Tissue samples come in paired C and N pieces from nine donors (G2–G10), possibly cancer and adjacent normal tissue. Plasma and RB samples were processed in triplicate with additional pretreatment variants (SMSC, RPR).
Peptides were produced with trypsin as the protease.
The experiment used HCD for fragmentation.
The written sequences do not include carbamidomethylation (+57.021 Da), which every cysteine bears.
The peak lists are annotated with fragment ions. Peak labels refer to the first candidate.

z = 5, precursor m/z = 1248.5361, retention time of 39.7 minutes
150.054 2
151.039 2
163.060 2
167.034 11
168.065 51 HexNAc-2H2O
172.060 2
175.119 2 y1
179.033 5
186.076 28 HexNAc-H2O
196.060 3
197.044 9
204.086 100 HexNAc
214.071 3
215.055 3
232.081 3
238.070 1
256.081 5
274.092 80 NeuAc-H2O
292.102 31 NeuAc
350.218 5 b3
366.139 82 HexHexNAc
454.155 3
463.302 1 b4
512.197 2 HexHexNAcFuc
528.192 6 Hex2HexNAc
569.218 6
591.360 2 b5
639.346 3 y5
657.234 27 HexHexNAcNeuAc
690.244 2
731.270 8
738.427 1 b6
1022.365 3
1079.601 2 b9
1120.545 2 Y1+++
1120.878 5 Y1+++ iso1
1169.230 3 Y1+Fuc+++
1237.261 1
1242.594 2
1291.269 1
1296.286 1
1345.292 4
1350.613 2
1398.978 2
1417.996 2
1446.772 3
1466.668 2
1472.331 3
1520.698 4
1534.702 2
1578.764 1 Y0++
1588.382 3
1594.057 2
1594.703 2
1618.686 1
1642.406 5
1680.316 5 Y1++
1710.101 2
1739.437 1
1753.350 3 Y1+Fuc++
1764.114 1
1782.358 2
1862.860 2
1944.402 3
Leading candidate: VIHLQFNNIASITDDTFCKAN[Glycan:HexNAc6Hex7Fuc1NeuAc2]DTSYIR as its M+1 isotope (90%)
Matched intensity: 78%; Bonds covered: 7 of 26